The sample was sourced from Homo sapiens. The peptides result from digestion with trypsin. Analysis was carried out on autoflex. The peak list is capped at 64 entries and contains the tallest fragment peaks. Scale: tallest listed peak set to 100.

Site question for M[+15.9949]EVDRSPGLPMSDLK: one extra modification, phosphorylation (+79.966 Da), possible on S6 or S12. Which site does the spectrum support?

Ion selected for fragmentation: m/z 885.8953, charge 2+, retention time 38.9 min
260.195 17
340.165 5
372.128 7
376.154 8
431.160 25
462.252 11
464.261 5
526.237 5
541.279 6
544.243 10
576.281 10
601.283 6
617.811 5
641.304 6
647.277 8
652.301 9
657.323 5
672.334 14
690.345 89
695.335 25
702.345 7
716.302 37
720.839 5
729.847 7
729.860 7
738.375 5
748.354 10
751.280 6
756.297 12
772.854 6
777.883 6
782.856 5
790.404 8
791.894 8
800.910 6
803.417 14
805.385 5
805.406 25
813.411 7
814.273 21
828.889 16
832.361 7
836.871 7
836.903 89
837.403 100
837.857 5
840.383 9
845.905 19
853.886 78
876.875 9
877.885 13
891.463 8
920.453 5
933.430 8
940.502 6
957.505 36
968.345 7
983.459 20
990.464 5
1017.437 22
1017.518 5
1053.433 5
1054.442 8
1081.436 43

S6 is the site: M[+15.9949]EVDRS[+79.9663]PGLPMSDLK. There is a fit between y6 at 690.345, y9 at 957.505 and b9 at 1081.436 and S6, and none between y6 at 690.345, y9 at 957.505 and b9 at 1081.436 and S12.

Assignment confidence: 0.99
Explained peaks:
260.195,y2
462.252,y4
690.345,y6
803.417,y7
957.505,y9
376.154,b3
647.277,b5
814.273,b6
968.345,b8
1081.436,b9
756.297,b13^2
672.334,y6-H2O
716.302,b6-H3PO4
983.459,b9-H3PO4
1017.437,b9-CH4SO
1053.433,a9
836.903,parent-H3PO4^2
853.886,parent-CH4SO^2
876.875,parent-H2O^2
431.160,int(PMSD)
544.243,int(PMSDL)
837.403,parent-H3PO4^2+i